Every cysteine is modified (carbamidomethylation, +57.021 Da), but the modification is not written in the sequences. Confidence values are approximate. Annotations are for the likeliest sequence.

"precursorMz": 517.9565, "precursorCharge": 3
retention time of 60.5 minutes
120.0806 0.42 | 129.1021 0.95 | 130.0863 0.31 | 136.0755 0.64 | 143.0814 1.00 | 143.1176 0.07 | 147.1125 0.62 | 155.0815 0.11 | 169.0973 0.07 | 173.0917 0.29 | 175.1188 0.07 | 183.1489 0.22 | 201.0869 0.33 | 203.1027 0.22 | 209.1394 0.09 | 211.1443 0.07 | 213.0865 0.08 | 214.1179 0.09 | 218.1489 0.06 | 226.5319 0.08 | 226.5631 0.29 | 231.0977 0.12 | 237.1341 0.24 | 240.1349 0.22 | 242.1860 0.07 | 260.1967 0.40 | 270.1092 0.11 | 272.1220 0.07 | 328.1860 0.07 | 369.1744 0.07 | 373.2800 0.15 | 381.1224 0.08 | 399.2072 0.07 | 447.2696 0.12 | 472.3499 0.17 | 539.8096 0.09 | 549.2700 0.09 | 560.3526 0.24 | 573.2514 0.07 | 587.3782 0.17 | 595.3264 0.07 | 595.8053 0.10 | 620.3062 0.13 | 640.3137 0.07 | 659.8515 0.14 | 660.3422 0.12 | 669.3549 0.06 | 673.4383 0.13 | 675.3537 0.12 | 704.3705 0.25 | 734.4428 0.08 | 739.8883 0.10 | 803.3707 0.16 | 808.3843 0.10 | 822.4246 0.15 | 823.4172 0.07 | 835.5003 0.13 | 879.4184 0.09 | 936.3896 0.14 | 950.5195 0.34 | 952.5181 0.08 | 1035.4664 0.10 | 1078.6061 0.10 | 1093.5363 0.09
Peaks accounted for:
y1-H2O	129.10
y1-NH3	130.09
y1	147.11
a2	209.14
y2	218.15
b2	237.13
b4	447.27
y5	549.27
b5	560.35
y6	620.31
b6	673.44
y8	808.38
y9	879.42
Putative peptide: HVPILLASTAAMEAK (0.99)
Theoretical neutral mass: 1550.8490 Da; From protein: NAD(FAD)-dependent dehydrogenase (Ferpe_0559, H9UB01)

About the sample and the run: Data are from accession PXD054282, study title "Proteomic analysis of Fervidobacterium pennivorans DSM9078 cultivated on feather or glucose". Species sampled: Fervidobacterium pennivorans DSM 9078. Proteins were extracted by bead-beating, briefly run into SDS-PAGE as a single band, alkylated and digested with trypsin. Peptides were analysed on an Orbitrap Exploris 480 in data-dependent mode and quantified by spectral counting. Conditions of this sample: strain: DSM 9078; genome: CP003260. Proteins were digested with trypsin. Spectrometer: Orbitrap Exploris 480.